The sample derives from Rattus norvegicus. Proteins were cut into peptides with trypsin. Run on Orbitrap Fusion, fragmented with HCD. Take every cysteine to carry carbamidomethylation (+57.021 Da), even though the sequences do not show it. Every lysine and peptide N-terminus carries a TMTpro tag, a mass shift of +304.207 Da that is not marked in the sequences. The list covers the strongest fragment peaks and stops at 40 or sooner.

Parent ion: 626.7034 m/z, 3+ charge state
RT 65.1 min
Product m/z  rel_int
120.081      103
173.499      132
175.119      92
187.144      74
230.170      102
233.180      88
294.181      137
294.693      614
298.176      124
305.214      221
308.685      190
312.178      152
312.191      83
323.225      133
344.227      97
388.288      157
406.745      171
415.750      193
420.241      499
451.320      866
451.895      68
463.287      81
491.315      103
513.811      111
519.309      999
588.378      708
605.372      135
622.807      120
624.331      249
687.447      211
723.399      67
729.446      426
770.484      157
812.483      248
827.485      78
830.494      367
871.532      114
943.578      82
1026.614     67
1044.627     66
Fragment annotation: 519.309 = b2; 451.320 = y1; 588.378 = y2; 294.693 = y2++; 420.241 = b1; 729.446 = b4; 830.494 = b5; 812.483 = b5-H2O; 305.214 = cleaved tag; 687.447 = y3; 770.484 = y4-CH4SO; 294.181 = internal-PLT-H2O; 605.372 = parent-CH4SO+++; 871.532 = y5-CH4SO; 491.315 = a2; 344.227 = y3++; 312.191 = internal-PLT; 943.578 = b6; 1026.614 = b7-H2O; 1044.627 = b7
Assignment: DVPLTLTM[Oxidation]VHK (confidence 0.99)
Formula: C72[13C]14H146N16[15N]4O23S; Share of listed intensity explained: 71%; Protein: Corticosteroid-binding globulin (Serpina6, P31211); Measured neutral mass: 1877.088 Da; Residues whose order the peaks leave open: P3-L4